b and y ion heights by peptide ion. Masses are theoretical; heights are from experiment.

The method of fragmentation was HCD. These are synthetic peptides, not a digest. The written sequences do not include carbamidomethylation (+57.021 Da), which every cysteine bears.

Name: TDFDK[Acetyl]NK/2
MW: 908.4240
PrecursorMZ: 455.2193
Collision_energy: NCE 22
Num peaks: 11
147.113 4 y1
217.082 58 b2
261.156 5 y2
347.182 17 y5^2
364.150 3 b3
404.695 4 y6^2
431.261 10 y3
479.177 3 b4
546.288 28 y4
693.357 100 y5
808.384 19 y6

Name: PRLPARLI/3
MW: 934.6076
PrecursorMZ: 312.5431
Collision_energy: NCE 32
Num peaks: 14
127.584 2 b2^2
132.102 5 y1
184.126 4 b3^2
245.186 5 y2
254.161 100 b2
285.192 5 y5^2
346.222 27 b6^2
367.245 21 b3
401.287 15 y3
419.785 11 y7^2
472.324 52 y4
535.335 4 b5
569.377 31 y5
682.461 3 y6

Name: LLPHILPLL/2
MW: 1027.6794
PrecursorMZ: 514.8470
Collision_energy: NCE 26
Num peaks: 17
132.102 60 y1
227.175 23 b2
245.186 8 y2
324.228 1 b3
342.239 50 y3
344.231 14 b6^2
392.758 82 b7^2
401.763 1 y7^2
449.300 7 b8^2
455.323 6 y4
461.287 38 b4
574.371 32 b5
687.455 100 b6
784.508 20 b7
802.519 56 y7
897.592 73 b8
915.603 2 y8

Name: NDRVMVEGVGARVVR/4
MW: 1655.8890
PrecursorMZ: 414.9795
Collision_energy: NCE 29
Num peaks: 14
175.119 9 y1
329.211 21 y6^2
373.256 2 y3
378.746 8 y7^2
386.178 9 b3
407.256 73 y8^2
471.778 100 y9^2
476.614 13 y13^3
485.247 24 b4
514.956 21 y14^3
521.312 46 y10^2
586.832 7 y11^2
616.287 29 b5
715.356 9 b6

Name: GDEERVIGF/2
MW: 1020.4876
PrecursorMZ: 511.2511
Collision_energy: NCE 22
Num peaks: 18
166.086 34 y1
173.056 9 b2
223.108 90 y2
302.098 3 b3
336.192 12 y3
343.659 3 b6^2
400.201 4 b7^2
425.227 5 y7^2
428.712 4 b8^2
435.260 1 y4
482.740 1 y8^2
587.242 5 b5
591.361 8 y5
686.310 30 b6
720.404 12 y6
799.394 100 b7
849.446 12 y7
856.416 29 b8

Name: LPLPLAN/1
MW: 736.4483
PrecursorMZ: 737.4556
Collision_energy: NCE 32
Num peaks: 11
133.061 3 y1
204.098 14 y2
211.144 67 b2
317.182 5 y3
324.228 17 b3
414.235 100 y4
421.281 15 b4
527.319 7 y5
534.365 7 b5
605.402 10 b6
624.372 8 y6

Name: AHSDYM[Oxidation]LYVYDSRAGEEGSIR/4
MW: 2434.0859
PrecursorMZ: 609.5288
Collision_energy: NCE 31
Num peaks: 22
175.119 9 y1
209.103 5 b2
361.134 21 b6^2
411.162 3 b4
417.676 8 b7^2
432.257 6 y4
447.213 1 y12^3
487.754 1 y9^2
499.208 3 b8^2
531.270 69 y10^2
574.226 25 b5
588.784 22 y11^2
670.315 100 y12^2
719.850 98 y13^2
721.261 35 b6
747.363 6 y7
801.381 40 y14^2
818.400 4 y8
834.345 37 b7
857.923 15 y15^2
997.408 10 b8
1096.477 2 b9

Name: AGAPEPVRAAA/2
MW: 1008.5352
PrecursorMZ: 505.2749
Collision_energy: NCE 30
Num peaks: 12
129.066 9 b2
200.103 8 b3
292.679 9 y6^2
297.156 3 b4
388.230 3 y4
405.727 100 y8^2
425.233 2 b9^2
426.198 3 b5
441.246 6 y9^2
584.352 87 y6
713.394 11 y7
810.447 35 y8